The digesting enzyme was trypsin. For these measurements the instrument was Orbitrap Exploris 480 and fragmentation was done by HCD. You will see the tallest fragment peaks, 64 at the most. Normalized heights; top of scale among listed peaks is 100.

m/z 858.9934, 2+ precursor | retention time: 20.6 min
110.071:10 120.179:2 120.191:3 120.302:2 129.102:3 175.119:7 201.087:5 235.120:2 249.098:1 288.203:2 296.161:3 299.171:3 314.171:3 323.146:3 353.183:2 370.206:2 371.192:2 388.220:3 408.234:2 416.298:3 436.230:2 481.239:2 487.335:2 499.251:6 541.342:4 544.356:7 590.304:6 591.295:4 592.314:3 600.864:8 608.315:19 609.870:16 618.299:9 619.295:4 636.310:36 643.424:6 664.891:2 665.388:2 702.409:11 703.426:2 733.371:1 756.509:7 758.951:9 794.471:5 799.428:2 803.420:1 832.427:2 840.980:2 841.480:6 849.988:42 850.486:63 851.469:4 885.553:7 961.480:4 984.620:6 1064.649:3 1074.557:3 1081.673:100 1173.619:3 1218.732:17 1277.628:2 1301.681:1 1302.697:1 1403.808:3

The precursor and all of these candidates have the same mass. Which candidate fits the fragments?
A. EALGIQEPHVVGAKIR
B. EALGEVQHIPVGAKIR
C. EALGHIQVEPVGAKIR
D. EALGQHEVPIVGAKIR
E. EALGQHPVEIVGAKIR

Best fit: E

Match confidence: 0.99
Labelled peaks: 1081.673 (y10) | 850.486 (prec-NH3^2) | 849.988 (prec-H2O^2) | 636.310 (b6) | 608.315 (a6) | 1218.732 (y11) | 609.870 (y11^2) | 702.409 (y13^2) | 110.071 (H immonium) | 618.299 (b6-H2O) | 758.951 (y14^2) | 600.864 (y11-H2O^2) | 544.356 (y5) | 175.119 (y1) | 885.553 (y8) | 756.509 (y7) | 643.424 (y6) | 499.251 (b5) | 984.620 (y9) | 201.087 (b2) | 794.471 (y15^2) | 541.342 (y10^2) | 961.480 (b9) | 299.171 (internal LGQ) | 1064.649 (y10-NH3) | 296.161 (b3-H2O) | 1403.808 (y13) | 1173.619 (b11) | 416.298 (y3) | 323.146 (internal GQH) | 314.171 (b3) | 1074.557 (b10) | 832.427 (b8) | 370.206 (internal ALGQ) | 665.388 (y12-NH3^2) | 353.183 (b4-H2O) | 288.203 (y2) | 436.230 (internal LGQH) | 481.239 (b9^2) | 371.192 (b4) | 235.120 (internal HP) | 664.891 (y12-H2O^2) | 487.335 (y4) | 1301.681 (b13)